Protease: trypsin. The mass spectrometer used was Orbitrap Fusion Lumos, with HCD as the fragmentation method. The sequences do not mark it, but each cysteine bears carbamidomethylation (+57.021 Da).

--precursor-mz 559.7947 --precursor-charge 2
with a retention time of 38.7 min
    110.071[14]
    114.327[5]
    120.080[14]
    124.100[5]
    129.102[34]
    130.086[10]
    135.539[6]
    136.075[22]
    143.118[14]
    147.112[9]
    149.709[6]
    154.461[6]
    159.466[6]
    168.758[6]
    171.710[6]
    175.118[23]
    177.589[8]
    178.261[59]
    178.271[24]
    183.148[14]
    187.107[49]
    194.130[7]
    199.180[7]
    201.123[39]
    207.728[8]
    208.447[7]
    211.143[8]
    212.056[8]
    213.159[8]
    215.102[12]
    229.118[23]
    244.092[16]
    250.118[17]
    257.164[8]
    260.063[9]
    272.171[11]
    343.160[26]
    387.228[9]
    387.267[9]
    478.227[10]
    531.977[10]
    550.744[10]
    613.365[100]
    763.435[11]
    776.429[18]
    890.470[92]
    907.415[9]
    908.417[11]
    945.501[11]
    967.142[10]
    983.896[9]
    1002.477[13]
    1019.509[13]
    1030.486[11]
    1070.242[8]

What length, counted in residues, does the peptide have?
9 residues long.

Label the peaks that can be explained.
175.118 = y1 | 387.267 = y3 | 613.365 = y5 | 776.429 = y6 | 890.470 = y7 | 1019.509 = y8 | 229.118 = b2 | 343.160 = b3 | 1002.477 = y8-NH3 | 201.123 = a2 | 213.159 = int VI | 244.092 = int EN | 136.075 = imm(Y)

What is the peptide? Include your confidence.
VENYPEVIR
Confidence in the match: 99%

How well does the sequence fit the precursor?
Calculation gives m/z 559.7957, hence an error of -1.7 ppm.

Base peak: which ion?
Peak at m/z 613.365, assigned y5: the last 5 residues (PEVIR), charge 1+.

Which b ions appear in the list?
b2 and b3.

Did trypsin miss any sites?
No.